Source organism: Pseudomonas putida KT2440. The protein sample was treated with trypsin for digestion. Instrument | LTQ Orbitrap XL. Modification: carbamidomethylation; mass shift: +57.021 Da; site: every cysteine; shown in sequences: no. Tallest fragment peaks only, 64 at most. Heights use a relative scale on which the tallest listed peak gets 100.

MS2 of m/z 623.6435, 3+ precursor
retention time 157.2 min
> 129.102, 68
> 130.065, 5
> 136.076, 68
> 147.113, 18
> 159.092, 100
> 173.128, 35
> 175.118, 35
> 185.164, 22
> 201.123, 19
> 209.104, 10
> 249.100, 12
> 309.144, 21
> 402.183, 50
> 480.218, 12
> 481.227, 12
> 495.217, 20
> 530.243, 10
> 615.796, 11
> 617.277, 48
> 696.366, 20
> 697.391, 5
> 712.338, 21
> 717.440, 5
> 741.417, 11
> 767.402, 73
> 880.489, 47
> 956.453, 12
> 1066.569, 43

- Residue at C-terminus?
  The residue is arginine (R).

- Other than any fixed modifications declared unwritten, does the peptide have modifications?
  No reportable modification.

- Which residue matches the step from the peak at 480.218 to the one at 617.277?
  Spacing 137.059 -> histidine (H), residue mass 137.059.

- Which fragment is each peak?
  159.092 is imm. W, 767.402 is y7, 136.076 is imm. Y, 402.183 is b7 2+, 617.277 is b6, 880.489 is y8, 1066.569 is y9, 175.118 is y1, 309.144 is b6 2+, 712.338 is b12 2+, 696.366 is y6, 495.217 is b8 2+, 480.218 is b5, 209.104 is b2

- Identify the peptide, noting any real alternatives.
  1. HAAAEHWWIASYSALR | 99%

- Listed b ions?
  b2, b5, b6, b7, b8 and b12.

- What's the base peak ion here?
  The ion imm. W accounts for m/z 159.092: the immonium ion of tryptophan.

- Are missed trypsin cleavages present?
  Missed cleavages: none.

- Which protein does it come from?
  RecBCD enzyme subunit RecB (recB, Q88DZ5), residues 919 to 934.